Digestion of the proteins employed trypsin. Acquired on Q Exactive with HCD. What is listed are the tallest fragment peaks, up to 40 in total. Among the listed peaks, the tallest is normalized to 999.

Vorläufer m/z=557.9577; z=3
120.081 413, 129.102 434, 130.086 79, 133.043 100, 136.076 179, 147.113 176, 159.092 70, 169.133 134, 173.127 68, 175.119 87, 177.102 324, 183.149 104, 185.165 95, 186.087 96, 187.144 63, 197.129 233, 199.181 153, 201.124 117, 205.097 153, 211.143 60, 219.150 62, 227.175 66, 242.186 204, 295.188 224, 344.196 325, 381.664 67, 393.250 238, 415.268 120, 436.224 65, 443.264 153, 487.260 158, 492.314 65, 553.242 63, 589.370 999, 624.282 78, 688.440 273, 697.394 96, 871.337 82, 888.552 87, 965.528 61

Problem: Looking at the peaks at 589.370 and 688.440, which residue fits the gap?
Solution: The gap amounts to 99.070; the matching residue is valine (V) at residue mass 99.068.

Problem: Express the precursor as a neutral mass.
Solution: The calculation (m/z − 1.00728) × 3 returns 1670.851 Da.

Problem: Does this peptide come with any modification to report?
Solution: Yes. Modification list: carbamidomethylation on C7.

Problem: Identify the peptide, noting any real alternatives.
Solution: GFGQYAC[Carbamidomethyl]SLVPVFVK - 99%

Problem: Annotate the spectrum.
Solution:
ion	m/z
y1	147.11
y3	393.25
y3++	197.13
y4	492.31
y5	589.37
y5++	295.19
y6	688.44
y8	888.55
b2	205.10
b5	553.24
b6	624.28
b8	871.34
y1-H2O	129.10
y1-NH3	130.09
a2	177.10
int(SL-CO)	173.13
int(GQ)	186.09
int(SL)	201.12
int(PVF)	344.20
int(VPVF)	443.26
imm F	120.08
imm C(cam)	133.04
imm Y	136.08

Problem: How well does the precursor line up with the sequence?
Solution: The calculated m/z comes out at 557.9570, for an error of +1.3 ppm.

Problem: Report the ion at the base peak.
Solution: m/z 589.370, ion y5, the last 5 residues (PVFVK), charge 1+.

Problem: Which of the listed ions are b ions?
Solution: b2, b5, b6 and b8.

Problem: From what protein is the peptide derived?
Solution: Saposin B-type domain-containing protein (PSYICH_LOCUS3014, A0A9P0G9G7), residues 50 to 64.